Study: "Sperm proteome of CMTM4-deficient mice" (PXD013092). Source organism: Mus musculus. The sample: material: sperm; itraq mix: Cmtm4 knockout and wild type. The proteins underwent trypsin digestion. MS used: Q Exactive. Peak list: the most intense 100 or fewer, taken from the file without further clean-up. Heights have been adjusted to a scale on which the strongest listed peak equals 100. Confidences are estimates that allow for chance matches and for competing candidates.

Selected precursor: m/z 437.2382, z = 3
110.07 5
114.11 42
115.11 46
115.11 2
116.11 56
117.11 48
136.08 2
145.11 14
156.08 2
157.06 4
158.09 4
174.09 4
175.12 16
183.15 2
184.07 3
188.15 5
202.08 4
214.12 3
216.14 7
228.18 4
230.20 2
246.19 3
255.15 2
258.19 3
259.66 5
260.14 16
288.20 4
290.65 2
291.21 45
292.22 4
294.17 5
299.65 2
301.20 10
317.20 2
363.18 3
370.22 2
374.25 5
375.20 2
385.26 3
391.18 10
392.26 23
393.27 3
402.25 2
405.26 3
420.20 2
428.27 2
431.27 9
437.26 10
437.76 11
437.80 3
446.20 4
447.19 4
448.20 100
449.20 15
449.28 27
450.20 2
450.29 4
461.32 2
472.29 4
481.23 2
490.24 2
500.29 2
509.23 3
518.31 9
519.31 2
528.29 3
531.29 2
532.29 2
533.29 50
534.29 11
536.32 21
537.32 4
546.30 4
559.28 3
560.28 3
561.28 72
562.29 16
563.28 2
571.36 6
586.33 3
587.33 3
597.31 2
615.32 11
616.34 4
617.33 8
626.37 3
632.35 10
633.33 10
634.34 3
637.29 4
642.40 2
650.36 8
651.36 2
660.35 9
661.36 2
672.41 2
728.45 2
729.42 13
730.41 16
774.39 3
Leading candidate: (+144.10)-DMGLVNSGTK(+144.10)
How sure: almost certain
Other contenders: none
Calculated monoisotopic mass: 1308.6951 Da
Mass error: -1.8 ppm
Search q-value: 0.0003
Source protein: Disintegrin and metalloproteinase domain-containing protein 7 (Adam7, O35227)
Position in protein: 599-608
Precursor neutral mass: 1308.693 Da
Peaks accounted for:
114.11: tag reporter
115.11: tag reporter
115.11: tag reporter
116.11: tag reporter
117.11: tag reporter
145.11: intact tag
174.09: int. NS-CO
184.07: int. NS-H2O
202.08: int. NS
214.12: int. VN
216.14: y3-H2O(2+)
259.66: y4-H2O(2+)
260.14: b1
291.21: y1
292.22: y1 isotope
363.18: a2
374.25: y2-H2O
391.18: b2
392.26: y2
393.27: y2 isotope
420.20: a3
431.27: y3-H2O
448.20: b3
449.20: b3 isotope
449.28: y3
450.29: y3 isotope
518.31: y4-H2O
519.31: y4-H2O isotope
533.29: a4
534.29: a4 isotope
536.32: y4
537.32: y4 isotope
561.28: b4
562.29: b4 isotope
632.35: y5-H2O
633.33: y5-NH3
634.34: y5-NH3 isotope
650.36: y5
651.36: y5 isotope
660.35: b5
661.36: b5 isotope
774.39: b6